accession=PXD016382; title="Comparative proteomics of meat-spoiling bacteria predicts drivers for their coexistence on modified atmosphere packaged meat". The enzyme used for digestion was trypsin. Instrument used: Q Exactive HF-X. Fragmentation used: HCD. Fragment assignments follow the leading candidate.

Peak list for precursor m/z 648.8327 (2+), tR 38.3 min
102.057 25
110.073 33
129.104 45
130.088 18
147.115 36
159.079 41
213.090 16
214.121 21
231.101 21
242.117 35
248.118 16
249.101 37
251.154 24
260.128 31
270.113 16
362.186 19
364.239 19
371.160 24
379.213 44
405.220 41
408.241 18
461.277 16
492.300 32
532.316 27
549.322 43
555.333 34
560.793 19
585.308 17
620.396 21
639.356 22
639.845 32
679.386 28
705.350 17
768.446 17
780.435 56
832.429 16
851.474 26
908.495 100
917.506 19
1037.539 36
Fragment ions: 147.12 [y(1) +K], 461.28 [y(4) +NSI], 532.32 [y(5) +A], 679.39 [y(6) +F], 780.44 [y(7) +T], 851.47 [y(8) +A], 908.50 [y(9) +G], 1037.54 [y(10) +E], 159.08 [b(2) +TG], 260.13 [b(3) +T], 129.10 [y(1)-H2O], 130.09 [y(1)-NH3], 560.79 [y(11)-H2O++], 242.12 [b(3)-H2O], 371.16 [b(4)-H2O], 213.09 [int TE-H2O], 231.10 [int TE], 102.06 [Imm-E]
Top candidate: TGTEGATFANSIK, probability 99%
Molecular formula: C55H89N15O21; Theoretical neutral mass: 1295.6357 Da; Mass error: +11.6 ppm; Backbone bonds with an ion: 9 of 12; Neutral mass: 1295.651 Da; Order not fixed by the main ion series: T1-G2, N10-I12
Likely interfering peptide: KFEQAVEAGSENVASLHK (3+), giving 405.22 [b(3)], 555.33 [y(5)], 768.45 [y(7)], 832.43 [b(7)]